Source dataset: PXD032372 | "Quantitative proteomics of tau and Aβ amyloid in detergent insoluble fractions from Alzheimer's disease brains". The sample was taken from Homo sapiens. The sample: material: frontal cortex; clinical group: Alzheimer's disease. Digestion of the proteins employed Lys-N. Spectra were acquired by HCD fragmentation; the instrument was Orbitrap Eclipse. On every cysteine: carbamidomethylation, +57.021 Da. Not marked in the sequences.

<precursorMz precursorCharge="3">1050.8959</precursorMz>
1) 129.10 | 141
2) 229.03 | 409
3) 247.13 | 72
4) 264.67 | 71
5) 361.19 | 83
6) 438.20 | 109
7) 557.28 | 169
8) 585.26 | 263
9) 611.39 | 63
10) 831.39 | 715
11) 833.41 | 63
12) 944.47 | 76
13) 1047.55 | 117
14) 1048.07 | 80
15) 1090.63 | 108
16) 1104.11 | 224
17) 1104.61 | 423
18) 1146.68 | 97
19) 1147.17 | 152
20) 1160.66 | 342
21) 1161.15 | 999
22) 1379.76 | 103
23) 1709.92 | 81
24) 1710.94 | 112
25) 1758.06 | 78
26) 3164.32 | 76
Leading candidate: KLIQQPQNASMFVNRPALGILPPENFVE
Certainty: low, 60%
Observed mass: 3149.666 Da
What each peak is:
y7 831.39
b20^2+ M+1 1104.61
b21^2+ 1160.66
internal-PPENF 585.26
b20^2+ 1104.11
internal-PPEN 438.20
internal-FVN 361.19
y8 944.47
y2 247.13
b5 611.39